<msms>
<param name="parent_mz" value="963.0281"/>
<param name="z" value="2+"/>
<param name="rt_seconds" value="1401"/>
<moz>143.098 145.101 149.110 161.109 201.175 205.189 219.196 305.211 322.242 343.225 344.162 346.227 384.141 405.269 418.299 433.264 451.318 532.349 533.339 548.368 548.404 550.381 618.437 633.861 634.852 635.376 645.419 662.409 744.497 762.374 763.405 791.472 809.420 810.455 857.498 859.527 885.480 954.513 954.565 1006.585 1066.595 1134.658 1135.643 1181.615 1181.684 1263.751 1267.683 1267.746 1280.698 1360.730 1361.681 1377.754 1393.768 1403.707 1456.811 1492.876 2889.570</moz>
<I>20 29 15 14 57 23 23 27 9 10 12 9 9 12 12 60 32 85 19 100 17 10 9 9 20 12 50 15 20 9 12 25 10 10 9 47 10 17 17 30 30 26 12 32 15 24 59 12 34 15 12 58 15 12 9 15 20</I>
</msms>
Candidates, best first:
  [+304.2054]-QVLVDFQENPK[+304.2054] (secure)
Modifications: an iTRAQ 8-plex tag on the N-terminus and an iTRAQ 8-plex tag on K11 | Intensity explained: 51% | Bonds covered: 10 of 10 | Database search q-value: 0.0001 | Precursor neutral mass: 1924.042 Da | Order not fixed by the main ion series: none
Peak annotations:
451.32,y1
548.37,y2
662.41,y3
1066.60,y6
1181.62,y7
1280.70,y8
1393.77,y9
433.26,b1
532.35,b2
645.42,b3
744.50,b4
859.53,b5
1006.59,b6
1134.66,b7
1377.75,b9
1360.73,b9-17
405.27,a1
305.21,cleaved tag

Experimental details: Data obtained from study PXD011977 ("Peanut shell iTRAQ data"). Sample species: Arachis hypogaea. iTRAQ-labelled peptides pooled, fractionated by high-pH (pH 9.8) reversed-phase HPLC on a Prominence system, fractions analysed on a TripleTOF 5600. Sample conditions: run type: fraction series; material: shell; extract: high-pH reversed-phase peptide fraction; itraq channels: mixed treatment conditions. Enzyme used for proteolysis: trypsin. Run on TripleTOF 5600.